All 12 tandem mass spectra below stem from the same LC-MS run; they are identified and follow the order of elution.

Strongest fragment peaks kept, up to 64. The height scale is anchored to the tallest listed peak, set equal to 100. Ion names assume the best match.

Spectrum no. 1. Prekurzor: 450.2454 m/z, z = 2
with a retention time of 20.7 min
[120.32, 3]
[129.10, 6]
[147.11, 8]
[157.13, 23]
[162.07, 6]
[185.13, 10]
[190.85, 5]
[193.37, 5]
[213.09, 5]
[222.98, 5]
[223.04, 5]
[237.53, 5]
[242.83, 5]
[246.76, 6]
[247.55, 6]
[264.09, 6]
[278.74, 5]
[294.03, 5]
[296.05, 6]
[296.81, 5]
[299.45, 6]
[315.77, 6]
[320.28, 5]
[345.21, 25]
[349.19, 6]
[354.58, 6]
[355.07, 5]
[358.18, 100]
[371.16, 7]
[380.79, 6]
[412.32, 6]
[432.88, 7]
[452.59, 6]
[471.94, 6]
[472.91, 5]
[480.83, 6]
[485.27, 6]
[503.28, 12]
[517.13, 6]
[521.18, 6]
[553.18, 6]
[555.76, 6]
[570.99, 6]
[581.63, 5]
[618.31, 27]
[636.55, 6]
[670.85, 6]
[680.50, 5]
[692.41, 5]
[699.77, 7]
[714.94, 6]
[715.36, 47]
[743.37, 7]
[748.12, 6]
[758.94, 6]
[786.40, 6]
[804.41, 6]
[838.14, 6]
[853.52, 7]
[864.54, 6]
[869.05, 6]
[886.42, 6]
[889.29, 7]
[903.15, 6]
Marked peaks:
147.11	y1 +K
345.21	y3 +PT
503.28	y5 +GT
618.31	y6 +D
715.36	y7 +P
358.18	y7^2+
786.40	y8 +A
185.13	b2 +IA
129.10	y1-18
485.27	y5-18
157.13	a2
213.09	int. PD
371.16	int. PDGT
Proposed sequence: IAPDGTPTK
Estimated confidence: 99%

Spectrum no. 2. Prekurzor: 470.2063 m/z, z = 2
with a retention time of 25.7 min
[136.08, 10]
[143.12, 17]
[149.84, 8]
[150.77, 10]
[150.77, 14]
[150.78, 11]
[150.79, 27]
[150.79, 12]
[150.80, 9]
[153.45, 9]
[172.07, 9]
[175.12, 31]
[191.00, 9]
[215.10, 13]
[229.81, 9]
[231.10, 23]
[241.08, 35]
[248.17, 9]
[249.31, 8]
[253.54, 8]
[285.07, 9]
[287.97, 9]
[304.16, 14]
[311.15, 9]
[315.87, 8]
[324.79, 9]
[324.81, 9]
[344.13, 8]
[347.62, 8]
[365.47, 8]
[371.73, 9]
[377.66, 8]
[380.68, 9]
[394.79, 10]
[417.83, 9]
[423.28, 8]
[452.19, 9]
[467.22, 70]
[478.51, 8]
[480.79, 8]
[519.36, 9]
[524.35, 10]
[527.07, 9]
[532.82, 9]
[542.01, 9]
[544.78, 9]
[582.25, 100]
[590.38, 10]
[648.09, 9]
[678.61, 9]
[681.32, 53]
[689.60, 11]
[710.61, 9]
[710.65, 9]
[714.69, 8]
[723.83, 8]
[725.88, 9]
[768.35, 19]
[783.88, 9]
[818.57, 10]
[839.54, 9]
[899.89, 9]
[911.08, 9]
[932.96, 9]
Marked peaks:
175.12	y1 +R
304.16	y2 +E
467.22	y3 +Y
582.25	y4 +D
681.32	y5 +V
241.08	b2-18
231.10	a2
136.08	immonium Y
Proposed sequence: EEVDYER
Estimated confidence: 99%

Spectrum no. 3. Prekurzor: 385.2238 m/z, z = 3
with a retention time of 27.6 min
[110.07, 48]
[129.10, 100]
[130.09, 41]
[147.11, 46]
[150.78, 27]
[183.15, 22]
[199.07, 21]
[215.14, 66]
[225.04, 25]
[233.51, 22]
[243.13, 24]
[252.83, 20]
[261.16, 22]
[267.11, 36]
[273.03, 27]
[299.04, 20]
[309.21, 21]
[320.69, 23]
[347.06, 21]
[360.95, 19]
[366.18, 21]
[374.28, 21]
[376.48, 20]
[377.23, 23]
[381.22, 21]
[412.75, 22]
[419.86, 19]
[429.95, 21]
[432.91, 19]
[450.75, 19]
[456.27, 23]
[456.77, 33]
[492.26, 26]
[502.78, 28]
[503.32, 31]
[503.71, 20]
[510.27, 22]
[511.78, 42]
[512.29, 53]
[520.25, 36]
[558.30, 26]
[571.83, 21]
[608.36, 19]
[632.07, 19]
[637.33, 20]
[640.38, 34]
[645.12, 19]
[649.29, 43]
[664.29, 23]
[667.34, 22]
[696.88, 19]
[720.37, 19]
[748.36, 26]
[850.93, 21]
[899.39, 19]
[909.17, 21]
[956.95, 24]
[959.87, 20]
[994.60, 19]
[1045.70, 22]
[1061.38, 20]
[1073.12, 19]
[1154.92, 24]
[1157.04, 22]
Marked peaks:
147.11	y1 +K
374.28	y3 +VK
503.32	y4 +E
640.38	y5 +H
320.69	y5^2+
377.23	y6^2+ +L
412.75	y7^2+ +A
456.27	y8^2+ +S
243.13	b2 +LE
129.10	y1-18
130.09	y1-17
511.78	y9-18^2+
215.14	a2
366.18	int. HEV
110.07	immonium H
512.29	y9-18^2+ iso1
Proposed sequence: LESALHEVKK
Estimated confidence: 99%

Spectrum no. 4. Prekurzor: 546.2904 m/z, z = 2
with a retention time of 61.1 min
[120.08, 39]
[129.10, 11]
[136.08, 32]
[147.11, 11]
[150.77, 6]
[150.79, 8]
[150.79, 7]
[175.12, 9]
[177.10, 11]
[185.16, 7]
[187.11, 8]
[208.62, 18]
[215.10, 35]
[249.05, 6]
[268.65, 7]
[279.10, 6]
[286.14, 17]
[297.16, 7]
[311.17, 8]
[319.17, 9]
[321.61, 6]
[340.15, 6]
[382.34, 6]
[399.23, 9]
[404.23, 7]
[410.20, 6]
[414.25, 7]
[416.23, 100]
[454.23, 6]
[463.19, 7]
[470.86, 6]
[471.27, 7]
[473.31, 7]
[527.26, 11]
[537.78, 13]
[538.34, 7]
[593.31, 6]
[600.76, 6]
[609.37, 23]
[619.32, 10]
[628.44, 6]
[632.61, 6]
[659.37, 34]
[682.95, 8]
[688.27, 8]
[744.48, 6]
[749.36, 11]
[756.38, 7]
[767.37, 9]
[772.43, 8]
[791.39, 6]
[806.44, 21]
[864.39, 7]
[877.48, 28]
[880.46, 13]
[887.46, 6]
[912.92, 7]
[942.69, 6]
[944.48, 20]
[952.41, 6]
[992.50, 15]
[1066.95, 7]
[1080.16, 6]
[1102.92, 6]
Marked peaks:
147.11	y1 +K
473.31	y5
659.37	y7 +AD
806.44	y8 +F
877.48	y9 +A
992.50	y10 +D
215.10	b2 +VD
286.14	b3 +A
129.10	y1-18
187.11	a2
120.08	immonium F
Proposed sequence: VDAFADGVAVK
Estimated confidence: 99%
Probably co-isolated: KPNVVAYDGFEPSGR, charge 3, m/z 545.94; its peaks: y1 175.12, y3 319.17, y4 416.23, b5 538.34, b6 609.37, y7 749.36, b7 772.43, y8 864.39, b8 887.46, b9 944.48

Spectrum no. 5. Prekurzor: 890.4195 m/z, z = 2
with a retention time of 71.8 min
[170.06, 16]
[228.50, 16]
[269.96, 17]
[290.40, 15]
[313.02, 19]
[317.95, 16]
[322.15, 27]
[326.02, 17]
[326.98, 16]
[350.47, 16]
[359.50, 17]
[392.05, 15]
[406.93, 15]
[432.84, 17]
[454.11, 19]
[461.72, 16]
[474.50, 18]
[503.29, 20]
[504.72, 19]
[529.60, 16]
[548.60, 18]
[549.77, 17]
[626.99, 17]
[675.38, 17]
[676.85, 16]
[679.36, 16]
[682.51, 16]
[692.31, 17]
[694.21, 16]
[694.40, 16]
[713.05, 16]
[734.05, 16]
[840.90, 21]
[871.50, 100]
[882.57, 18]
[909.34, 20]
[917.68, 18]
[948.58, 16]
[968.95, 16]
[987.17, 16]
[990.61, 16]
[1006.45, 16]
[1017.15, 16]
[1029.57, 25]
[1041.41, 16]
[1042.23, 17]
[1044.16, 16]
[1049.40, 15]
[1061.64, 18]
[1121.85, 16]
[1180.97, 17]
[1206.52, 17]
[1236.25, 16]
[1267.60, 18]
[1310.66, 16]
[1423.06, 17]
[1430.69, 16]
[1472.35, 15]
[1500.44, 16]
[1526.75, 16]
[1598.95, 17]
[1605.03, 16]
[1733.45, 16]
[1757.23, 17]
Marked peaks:
503.29	y4
675.38	y6 +TA
871.50	y8 +PV
1029.57	y10 +SA
1430.69	y14
909.34	b8
322.15	a2
Proposed sequence: WYDNGDSAPVTASLQR
Estimated confidence: 90%

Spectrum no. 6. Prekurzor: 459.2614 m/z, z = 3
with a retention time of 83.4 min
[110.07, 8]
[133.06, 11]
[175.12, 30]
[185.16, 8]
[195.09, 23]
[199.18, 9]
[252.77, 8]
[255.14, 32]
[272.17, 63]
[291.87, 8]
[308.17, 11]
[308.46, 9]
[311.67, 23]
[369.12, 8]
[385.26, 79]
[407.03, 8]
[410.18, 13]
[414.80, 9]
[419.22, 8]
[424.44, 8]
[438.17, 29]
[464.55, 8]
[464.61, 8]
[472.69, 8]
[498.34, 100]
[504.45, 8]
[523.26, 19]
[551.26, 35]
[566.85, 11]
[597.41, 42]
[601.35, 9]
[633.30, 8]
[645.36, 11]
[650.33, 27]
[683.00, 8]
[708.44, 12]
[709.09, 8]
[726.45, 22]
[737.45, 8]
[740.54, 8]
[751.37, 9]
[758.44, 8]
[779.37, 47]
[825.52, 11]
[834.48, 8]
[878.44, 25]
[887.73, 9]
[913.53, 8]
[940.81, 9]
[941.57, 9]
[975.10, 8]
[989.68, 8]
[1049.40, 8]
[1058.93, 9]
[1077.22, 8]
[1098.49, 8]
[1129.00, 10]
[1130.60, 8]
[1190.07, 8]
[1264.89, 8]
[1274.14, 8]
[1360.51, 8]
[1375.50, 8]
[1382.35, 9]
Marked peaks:
175.12	y1 +R
272.17	y2 +P
385.26	y3 +L
498.34	y4 +I
597.41	y5 +V
726.45	y6 +E
825.52	y7 +V
566.85	y10^2+ +GHI
438.17	b4
551.26	b5 +I
650.33	b6 +V
779.37	b7 +E
878.44	b8 +V
255.14	y2-17
708.44	y6-18
633.30	b6-17
410.18	a4
523.26	a5
751.37	a7
195.09	int. GH
308.17	int. GHI
110.07	immonium H
Proposed sequence: DQGHIVEVILPR
Estimated confidence: 99%

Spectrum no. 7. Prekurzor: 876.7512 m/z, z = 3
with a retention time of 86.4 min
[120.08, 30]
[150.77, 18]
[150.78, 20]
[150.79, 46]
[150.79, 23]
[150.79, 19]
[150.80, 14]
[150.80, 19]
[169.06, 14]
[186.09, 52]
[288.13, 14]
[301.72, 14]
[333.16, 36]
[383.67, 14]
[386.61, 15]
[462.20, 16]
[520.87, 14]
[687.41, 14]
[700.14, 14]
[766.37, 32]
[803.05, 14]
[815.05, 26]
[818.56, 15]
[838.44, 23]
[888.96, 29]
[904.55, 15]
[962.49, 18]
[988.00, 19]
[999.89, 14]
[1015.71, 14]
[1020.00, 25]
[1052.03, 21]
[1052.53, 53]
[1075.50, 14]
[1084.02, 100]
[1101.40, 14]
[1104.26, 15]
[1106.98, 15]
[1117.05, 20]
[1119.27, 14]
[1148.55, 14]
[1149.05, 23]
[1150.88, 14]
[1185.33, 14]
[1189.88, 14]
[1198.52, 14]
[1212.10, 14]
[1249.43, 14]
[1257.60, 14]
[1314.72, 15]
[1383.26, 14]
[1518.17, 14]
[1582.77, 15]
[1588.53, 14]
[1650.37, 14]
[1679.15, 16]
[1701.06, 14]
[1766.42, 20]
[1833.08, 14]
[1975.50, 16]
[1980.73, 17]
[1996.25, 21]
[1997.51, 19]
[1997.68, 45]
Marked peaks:
838.44	y15^2+
888.96	y16^2+ +T
962.49	y17^2+ +M(ox)
1020.00	y18^2+ +D
1084.02	y20^2+ +GA
1148.55	y21^2+ +E
815.05	y22^3+ +F
186.09	b2 +AN
333.16	b3 +F
462.20	b4 +E
988.00	y18-64^2+
1052.03	y20-64^2+
169.06	b2-17
120.08	immonium F
1149.05	y21^2+ iso1
Proposed sequence: ANFEGADM(ox)TNAVVDRVDFTNANLK
Estimated confidence: 90%

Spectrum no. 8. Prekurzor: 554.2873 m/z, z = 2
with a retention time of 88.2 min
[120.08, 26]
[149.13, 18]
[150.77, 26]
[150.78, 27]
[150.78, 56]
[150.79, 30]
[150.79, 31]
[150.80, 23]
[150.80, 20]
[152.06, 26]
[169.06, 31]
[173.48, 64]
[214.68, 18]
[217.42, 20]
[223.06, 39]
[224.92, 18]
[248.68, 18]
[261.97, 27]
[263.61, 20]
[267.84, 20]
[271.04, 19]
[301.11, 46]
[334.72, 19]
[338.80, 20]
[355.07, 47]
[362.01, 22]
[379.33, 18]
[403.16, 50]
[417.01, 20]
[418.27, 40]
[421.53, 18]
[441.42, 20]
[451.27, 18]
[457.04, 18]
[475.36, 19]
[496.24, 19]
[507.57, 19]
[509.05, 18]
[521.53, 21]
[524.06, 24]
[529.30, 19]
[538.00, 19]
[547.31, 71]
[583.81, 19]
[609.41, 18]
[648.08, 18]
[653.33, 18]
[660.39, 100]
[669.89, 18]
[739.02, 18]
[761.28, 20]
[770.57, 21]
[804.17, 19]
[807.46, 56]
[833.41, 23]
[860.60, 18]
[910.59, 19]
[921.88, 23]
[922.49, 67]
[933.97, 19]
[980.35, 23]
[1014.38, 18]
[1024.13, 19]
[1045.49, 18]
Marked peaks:
418.27	y4
547.31	y5 +E
660.39	y6 +L
807.46	y7 +F
922.49	y8 +D
301.11	b3 +AND
529.30	y5-18
169.06	b2-17
120.08	immonium F
Proposed sequence: ANDFLESLAK
Estimated confidence: 99%

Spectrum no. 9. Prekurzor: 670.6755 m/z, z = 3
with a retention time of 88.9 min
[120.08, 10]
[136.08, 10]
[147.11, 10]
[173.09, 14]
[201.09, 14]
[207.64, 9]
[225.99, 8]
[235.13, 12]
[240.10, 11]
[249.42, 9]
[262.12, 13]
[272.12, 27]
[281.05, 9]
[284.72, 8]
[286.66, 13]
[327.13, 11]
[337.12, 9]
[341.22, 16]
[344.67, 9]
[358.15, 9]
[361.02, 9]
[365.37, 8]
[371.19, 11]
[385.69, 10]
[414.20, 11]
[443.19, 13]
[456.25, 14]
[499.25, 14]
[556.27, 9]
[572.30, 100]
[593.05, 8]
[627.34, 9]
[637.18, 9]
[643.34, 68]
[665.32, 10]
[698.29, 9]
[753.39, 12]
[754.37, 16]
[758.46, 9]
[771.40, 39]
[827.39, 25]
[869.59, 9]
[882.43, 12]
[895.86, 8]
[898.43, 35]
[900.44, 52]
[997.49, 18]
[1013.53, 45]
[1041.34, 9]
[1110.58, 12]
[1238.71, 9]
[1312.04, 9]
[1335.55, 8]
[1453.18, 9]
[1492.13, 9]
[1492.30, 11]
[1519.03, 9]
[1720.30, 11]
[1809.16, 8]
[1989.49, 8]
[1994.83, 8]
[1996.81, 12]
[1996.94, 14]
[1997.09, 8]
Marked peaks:
147.11	y1 +K
572.30	y5
286.66	y5^2+
643.34	y6 +A
771.40	y7 +Q
900.44	y8 +E
1013.53	y9 +L
201.09	b2 +AE
272.12	b3 +A
456.25	b5 +AL
827.39	b9
898.43	b10 +A
997.49	b11 +V
1110.58	b12 +L
753.39	y7-18
754.37	y7-17
882.43	y8-18
173.09	a2
327.13	int. PDN
341.22	int. GAVL
371.19	int. LEQ
Proposed sequence: AEAALQDAGAVLEQAPDNVK
Estimated confidence: 99%

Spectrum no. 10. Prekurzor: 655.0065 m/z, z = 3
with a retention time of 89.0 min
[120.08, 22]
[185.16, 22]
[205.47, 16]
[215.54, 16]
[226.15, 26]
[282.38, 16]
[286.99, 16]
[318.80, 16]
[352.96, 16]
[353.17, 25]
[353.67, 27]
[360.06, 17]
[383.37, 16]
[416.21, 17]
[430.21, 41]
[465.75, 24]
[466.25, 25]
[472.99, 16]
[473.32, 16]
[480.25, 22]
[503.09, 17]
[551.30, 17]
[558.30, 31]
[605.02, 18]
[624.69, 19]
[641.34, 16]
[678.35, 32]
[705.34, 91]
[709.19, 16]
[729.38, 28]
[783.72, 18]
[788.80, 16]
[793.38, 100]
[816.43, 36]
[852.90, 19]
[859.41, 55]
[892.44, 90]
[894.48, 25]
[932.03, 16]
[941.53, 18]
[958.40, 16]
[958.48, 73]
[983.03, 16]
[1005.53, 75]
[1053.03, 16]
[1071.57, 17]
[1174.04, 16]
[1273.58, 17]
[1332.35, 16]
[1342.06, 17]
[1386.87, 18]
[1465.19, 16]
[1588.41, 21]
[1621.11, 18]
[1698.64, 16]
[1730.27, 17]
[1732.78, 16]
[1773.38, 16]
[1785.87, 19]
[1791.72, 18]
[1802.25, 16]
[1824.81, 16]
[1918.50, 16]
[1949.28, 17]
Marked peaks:
678.35	y6
793.38	y7 +D
892.44	y8 +V
1005.53	y9 +L
558.30	b6
705.34	b7 +M(ox)
353.17	b7^2+
859.41	b9 +PG
430.21	b9^2+
958.48	b10 +V
1071.57	b11 +L
729.38	y7-64
941.53	y9-64
641.34	b7-64
894.48	b10-64
120.08	immonium F
Proposed sequence: KGPAFGM(ox)PGVLVDGM(ox)DVLK
Estimated confidence: 90%

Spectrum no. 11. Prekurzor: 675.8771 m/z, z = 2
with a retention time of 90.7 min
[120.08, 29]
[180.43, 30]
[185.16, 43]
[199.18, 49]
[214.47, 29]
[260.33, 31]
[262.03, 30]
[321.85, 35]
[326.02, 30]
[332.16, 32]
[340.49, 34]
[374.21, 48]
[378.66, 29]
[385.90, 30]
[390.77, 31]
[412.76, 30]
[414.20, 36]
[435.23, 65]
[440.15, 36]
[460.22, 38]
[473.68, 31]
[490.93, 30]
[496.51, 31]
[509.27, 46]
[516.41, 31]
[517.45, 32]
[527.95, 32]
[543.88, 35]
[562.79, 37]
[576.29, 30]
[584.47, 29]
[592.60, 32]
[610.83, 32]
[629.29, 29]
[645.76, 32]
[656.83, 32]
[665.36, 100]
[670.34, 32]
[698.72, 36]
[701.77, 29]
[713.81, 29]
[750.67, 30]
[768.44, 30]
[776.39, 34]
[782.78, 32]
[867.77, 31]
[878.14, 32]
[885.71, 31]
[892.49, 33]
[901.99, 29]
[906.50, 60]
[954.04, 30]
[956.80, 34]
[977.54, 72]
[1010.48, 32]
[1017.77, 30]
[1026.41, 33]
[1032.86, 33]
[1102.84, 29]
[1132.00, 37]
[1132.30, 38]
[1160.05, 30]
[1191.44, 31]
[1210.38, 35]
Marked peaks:
509.27	y4
665.36	y6 +GV
906.50	y8 +LQ
977.54	y9 +A
562.79	y10^2+ +M(ox)
374.21	b3 +ILM(ox)
776.39	y7-17
199.18	a2
332.16	int. LM(ox)A
460.22	int. M(ox)ALQ
120.08	immonium F
Proposed sequence: ILM(ox)ALQGVTNFK
Estimated confidence: 90%

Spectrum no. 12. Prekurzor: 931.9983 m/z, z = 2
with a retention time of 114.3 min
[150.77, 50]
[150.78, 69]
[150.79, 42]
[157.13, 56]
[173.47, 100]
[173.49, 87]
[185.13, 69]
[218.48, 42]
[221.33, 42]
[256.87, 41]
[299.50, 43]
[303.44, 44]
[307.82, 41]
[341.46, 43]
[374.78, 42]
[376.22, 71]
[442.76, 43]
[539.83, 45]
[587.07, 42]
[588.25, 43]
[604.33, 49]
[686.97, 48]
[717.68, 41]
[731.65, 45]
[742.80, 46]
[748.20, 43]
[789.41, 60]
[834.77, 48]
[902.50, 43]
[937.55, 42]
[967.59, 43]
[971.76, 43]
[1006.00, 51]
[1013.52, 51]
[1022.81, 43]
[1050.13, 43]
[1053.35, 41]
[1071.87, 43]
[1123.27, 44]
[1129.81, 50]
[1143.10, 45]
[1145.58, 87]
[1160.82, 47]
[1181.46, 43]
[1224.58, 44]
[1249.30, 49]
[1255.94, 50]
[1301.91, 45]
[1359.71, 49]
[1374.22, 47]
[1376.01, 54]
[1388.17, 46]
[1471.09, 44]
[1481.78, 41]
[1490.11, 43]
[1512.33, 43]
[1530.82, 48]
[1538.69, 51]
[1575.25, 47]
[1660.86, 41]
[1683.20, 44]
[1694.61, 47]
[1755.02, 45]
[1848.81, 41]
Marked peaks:
376.22	y3 +TQK
604.33	y5 +DI
789.41	y7 +AN
902.50	y8 +I
1145.58	y10 +DQ
1359.71	y12 +TL
185.13	b2 +LA
1013.52	y9-17
1660.86	y15-18
157.13	a2
Proposed sequence: LAVGYTLDQIANDITQK
Estimated confidence: 90%

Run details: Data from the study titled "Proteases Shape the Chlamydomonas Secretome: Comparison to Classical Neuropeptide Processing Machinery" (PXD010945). Taxon: Chlamydomonas reinhardtii. The sample: material: soluble secretome of mating gametes; extract: SDS-PAGE gel slice, tryptic digest. Peptides were produced with trypsin as the protease. Acquired on Orbitrap Fusion.